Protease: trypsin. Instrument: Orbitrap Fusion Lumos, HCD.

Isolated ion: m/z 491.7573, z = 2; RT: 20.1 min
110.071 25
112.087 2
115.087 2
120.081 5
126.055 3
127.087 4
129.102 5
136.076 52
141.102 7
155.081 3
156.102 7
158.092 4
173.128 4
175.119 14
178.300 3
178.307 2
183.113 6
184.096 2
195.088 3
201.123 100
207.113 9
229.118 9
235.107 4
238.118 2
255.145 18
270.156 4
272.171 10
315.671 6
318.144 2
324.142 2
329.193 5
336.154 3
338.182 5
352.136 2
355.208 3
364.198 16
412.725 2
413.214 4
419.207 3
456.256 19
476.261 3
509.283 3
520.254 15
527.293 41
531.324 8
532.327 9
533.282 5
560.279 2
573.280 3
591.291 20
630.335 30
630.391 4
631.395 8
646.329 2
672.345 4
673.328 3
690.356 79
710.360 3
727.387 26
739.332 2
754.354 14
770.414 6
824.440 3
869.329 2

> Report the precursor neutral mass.
Take the m/z, subtract 1.00728, multiply what remains by 2, and you get 981.500 Da.

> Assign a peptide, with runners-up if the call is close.
TGPPPGPGFR
Probability correct: 99%
Could also be: none

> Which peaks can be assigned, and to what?
112.09 [imm(R-NH3)] | 120.08 [imm(F)] | 158.09 [y1-NH3] | 175.12 [y1] | 238.12 [b3-H2O] | 315.67 [y6++] | 364.20 [y7++] | 412.73 [y8++] | 476.26 [y4] | 533.28 [y5] | 630.34 [y6] | 710.36 [y7-NH3] | 727.39 [y7] | 824.44 [y8]

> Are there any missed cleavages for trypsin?
Zero missed sites.

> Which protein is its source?
Uncharacterized protein (O3P69_019454, A0AAW0SVY5), residues 230 to 239.

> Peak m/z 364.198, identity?
That peak, m/z 364.198, is y7++: the last 7 residues (PPGPGFR), charge 2+.